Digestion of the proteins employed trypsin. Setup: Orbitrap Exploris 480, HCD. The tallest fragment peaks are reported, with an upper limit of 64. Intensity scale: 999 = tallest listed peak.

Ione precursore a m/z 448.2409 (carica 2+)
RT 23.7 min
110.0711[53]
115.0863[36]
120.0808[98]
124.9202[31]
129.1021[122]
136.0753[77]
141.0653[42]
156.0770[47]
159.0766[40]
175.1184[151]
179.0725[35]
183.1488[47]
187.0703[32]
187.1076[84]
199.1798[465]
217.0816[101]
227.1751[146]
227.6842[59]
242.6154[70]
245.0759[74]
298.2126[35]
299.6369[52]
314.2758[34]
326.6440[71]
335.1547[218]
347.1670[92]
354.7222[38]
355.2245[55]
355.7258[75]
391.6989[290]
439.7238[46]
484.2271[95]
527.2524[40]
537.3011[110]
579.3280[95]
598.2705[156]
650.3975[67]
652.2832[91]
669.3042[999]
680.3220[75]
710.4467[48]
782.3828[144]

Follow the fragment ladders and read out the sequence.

Charge 2+ and m/z 448.2409 put the neutral mass of the precursor at 894.467 Da.

y series, read from the C-terminus, starting from water plus a proton (19.018):
y1 175.1184: +156.1006 = R
y3 347.1670: +172.0486 = a gap that could be D + G
y4 484.2271: +137.0601 = H
y5 598.2705: +114.0434 = N
y6 669.3042: +71.0337 = A
y7 782.3828: +113.0786 = L/I
Subtract the last y ion from the whole peptide (MH+): 113.09 = L/I

b ladder from the N-terminus, baseline proton = 1.007:
b2 227.1751: +226.1678 = perhaps L/I + L/I
b3 298.2126: +71.0375 = A

So far the sequence reads LLANH<172.0486>R, with masses in place of the unread parts. Leu and Ile weigh the same, so both are written L.

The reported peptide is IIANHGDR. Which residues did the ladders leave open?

GD weighs 172.048, for the gap of 172.0486.
The whole peptide comes to 894.467 Da, against 894.467 measured.

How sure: confident
Ion assignments:
175.1184 y1 +R
347.1670 y3 +GD
484.2271 y4 +H
242.6154 y4++
598.2705 y5 +N
299.6369 y5++
669.3042 y6 +A
335.1547 y6++
782.3828 y7 +I
391.6989 y7++
227.1751 b2 +II
298.2126 b3 +A
652.2832 y6-NH3
326.6440 y6-NH3++
199.1798 a2
439.7238 precursor-NH3++
110.0711 immonium H